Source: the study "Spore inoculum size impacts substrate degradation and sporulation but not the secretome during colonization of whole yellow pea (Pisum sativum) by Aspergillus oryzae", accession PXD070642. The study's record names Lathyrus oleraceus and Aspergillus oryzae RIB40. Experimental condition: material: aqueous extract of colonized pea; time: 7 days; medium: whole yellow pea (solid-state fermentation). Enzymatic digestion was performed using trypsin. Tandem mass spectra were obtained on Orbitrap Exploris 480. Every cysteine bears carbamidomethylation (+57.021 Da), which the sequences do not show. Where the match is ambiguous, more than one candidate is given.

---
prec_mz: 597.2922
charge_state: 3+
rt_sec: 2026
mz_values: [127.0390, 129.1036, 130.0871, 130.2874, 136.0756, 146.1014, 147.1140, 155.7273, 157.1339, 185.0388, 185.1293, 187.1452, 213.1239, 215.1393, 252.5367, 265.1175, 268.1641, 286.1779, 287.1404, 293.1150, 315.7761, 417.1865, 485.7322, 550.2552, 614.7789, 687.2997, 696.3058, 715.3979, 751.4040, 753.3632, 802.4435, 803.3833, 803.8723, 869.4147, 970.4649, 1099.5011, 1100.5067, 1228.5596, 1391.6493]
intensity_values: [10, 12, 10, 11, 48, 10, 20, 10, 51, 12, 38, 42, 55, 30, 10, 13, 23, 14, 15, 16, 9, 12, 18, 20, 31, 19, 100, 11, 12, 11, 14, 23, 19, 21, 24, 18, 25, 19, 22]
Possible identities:
#1 LATLYEETGEHAQAEK, 0.99
Chemical formula: C77H120N20O29
Mass error: +1.0 ppm
Matched intensity: 72%
Organism: Aspergillus oryzae
Peak labels:
mz,ion
696.31,y12^2
157.13,a2
136.08,Y immonium
187.15,TL-28 internal
185.13,b2
614.78,y11^2
215.14,TL internal
1100.51,y10 13C
970.46,y9
268.16,b3-18
803.38,y14^2
869.41,y8
550.26,y10^2
147.11,y1
687.30,y12-18^2
1228.56,y11
485.73,y9^2
1099.50,y10
293.12,YE internal
286.18,b3
265.12,YE-28 internal
129.10,y1-18
130.09,y1-17